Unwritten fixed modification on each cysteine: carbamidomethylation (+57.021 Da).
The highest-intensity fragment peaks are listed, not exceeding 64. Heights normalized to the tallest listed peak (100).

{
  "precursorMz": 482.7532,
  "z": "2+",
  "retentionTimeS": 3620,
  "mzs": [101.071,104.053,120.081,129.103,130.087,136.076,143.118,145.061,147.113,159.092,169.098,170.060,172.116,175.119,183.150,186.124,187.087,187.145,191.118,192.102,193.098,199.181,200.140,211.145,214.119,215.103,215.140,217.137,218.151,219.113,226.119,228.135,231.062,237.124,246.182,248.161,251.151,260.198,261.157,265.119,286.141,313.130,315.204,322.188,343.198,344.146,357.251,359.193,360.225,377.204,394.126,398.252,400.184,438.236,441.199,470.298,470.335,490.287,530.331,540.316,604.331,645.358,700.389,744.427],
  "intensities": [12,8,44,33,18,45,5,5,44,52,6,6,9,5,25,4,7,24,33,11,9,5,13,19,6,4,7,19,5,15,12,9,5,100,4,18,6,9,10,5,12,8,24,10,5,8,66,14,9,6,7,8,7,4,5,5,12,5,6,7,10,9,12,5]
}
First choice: TYDDIPIK, probability 0.99
Mass error: +0.6 ppm | Backbone bonds with an ion: 5 of 7 | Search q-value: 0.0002 | Protein match: UDP-N-acetylglucosamine--N-acetylmuramyl-(pentapeptide) pyrophosphoryl-undecaprenol N-acetylglucosamine transferase (murG, Q8R5N5) | Taxon: Fusobacterium nucleatum
Fragment matches: a2 at 237.124 | y3 at 357.251 | Imm-Y at 136.076 | y1 at 147.113 | y1-H2O at 129.103 | y1-NH3 at 130.087 | y6 at 700.389 | y4 at 470.335 | y2 at 260.198 | int DDI at 344.146 | int YDD at 394.126 | b2 at 265.119 | int DDIP at 441.199

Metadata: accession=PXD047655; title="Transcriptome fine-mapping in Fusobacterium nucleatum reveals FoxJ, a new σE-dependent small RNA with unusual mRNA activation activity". organism=Fusobacterium nucleatum subsp. nucleatum ATCC 23726. The sample: strain: ATCC 23726; material: cells; genome: NZ_CP028109.1. The peptides result from digestion with trypsin. Instrument: Orbitrap Fusion (fragmentation by HCD).